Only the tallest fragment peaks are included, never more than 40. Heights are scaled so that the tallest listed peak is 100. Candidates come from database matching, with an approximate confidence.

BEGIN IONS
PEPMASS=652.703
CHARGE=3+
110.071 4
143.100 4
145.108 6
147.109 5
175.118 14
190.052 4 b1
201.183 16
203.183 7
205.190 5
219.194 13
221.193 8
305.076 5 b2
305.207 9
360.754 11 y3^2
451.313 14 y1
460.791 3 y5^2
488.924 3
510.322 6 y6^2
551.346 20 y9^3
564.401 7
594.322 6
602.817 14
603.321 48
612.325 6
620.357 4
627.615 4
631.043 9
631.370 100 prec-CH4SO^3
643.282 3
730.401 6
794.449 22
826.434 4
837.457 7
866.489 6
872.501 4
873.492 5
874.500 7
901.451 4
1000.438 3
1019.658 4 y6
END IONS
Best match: (ac)-M(ox)DAEK(itraq8)VAELRK(itraq8)
Match probability: 0.90
Alternatives: none in contention
Mods: acetylation on the N-terminus, oxidation on M1, an iTRAQ 8-plex tag on K5 and an iTRAQ 8-plex tag on K11 | Calculated mass: 1955.0971 Da | Intensity explained: 39% | From protein: 40S ribosomal protein S15 (PTTT1_LOCUS54306, A0A8J9TPD4) | Location: 1-11 | Measured neutral mass: 1955.087 Da | Residues whose order the peaks leave open: A3-K5, A7-E8, L9-R10

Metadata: The sample derives from Phaeodactylum tricornutum. The sample: material: cells. The proteins were cleaved with trypsin. Instrument used: LTQ Orbitrap Velos.